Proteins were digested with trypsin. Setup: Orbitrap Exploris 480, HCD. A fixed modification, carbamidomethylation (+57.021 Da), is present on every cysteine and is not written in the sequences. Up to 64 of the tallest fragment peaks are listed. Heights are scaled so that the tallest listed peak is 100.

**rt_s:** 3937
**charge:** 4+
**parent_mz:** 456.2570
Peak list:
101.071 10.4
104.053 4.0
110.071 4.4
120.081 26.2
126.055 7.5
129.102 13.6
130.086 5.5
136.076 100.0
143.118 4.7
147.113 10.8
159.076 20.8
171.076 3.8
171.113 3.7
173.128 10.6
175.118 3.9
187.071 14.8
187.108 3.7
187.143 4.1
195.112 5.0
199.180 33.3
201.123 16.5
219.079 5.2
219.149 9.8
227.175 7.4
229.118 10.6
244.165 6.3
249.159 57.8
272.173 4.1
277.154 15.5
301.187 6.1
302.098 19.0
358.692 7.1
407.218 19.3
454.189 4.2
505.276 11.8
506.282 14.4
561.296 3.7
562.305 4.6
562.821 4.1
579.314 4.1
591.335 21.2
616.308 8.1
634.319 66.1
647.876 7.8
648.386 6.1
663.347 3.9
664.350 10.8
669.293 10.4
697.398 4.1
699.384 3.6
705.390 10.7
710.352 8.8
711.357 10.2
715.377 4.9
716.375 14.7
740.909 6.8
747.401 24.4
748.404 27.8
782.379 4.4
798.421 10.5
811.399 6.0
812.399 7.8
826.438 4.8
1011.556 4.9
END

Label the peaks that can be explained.
147.113 is y1 +K, 697.398 is y6, 826.438 is y7 +E, 1011.556 is y9 +GK, 506.282 is y9 2+, 562.821 is y10 2+ +L, 591.335 is y11 2+ +G, 647.876 is y12 2+ +L, 705.390 is y13 2+ +D, 740.909 is y14 2+ +A, 798.421 is y15 2+ +D, 227.175 is b2 +II, 129.102 is y1-H2O, 130.086 is y1-NH3, 201.123 is y2-NH3, 301.187 is y3-H2O, 199.180 is a2, 302.098 is internal DAD, 101.071 is Q immonium, 110.071 is H immonium

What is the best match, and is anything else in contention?
IIDADLGLGKEHIQTAK
Match confidence: 0.99

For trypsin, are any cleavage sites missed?
After K10; 1 in total.

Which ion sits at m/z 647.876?
The signal at m/z 647.876 corresponds to y12 2+, namely the last 12 residues (LGLGKEHIQTAK), charge 2+.

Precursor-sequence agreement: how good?
Calc. m/z 456.2572, error -0.4 ppm.

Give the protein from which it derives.
Transmembrane teichuronic acid biosynthesis protein (RL4591, Q1MAG4, Rhizobium johnstonii), residues 678 to 694 (shared; other genes: 2).